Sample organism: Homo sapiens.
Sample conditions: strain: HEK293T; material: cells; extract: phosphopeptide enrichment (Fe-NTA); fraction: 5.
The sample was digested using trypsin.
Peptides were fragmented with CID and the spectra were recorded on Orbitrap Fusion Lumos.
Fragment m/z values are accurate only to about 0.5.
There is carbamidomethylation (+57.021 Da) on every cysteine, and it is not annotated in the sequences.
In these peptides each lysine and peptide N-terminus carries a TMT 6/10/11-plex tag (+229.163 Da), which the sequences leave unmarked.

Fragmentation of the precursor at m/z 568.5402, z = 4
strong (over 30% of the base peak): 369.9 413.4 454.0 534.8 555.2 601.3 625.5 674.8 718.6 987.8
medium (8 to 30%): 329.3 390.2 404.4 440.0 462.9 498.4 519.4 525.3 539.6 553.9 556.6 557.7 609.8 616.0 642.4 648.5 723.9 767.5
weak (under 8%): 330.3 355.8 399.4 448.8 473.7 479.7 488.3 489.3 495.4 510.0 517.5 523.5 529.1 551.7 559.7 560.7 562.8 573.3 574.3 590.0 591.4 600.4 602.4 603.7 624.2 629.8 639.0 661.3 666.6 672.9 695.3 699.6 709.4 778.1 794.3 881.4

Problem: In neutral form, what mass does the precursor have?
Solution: Subtract 1.00728 from the m/z and multiply the result by 4: 2270.132 Da.

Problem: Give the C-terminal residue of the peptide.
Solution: R (arginine).

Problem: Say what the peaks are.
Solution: y3 at 329.3 | y5 at 555.2 | y13++ at 723.9 | y14++ at 767.5 | b4 at 488.3 | b5 at 601.3 | b6++ at 369.9 | b7++ at 413.4 | b8++ at 462.9 | b9++ at 498.4 | b11++ at 591.4 | y6-H3PO4 at 624.2 | y12-H3PO4++ at 625.5 | b10-H2O++ at 553.9 | b17-H3PO4+++ at 616.0 | y12++ or y13-H3PO4++ at 674.8 | y14-H3PO4++ or b13++ at 718.6 | b5 13C at 602.4

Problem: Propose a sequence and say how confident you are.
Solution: SGGGLHSVAEGVRLS[Phospho]PEPGR
How sure: near certain, 99%

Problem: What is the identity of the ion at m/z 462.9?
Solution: m/z: 462.9 | Ion: b8++ | Description: the first 8 residues (SGGGLHSV), charge 2+

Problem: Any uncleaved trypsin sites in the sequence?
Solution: The sequence shows 1: after R13.

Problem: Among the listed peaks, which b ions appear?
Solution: b4, b5, b6, b7, b8, b9 and b11.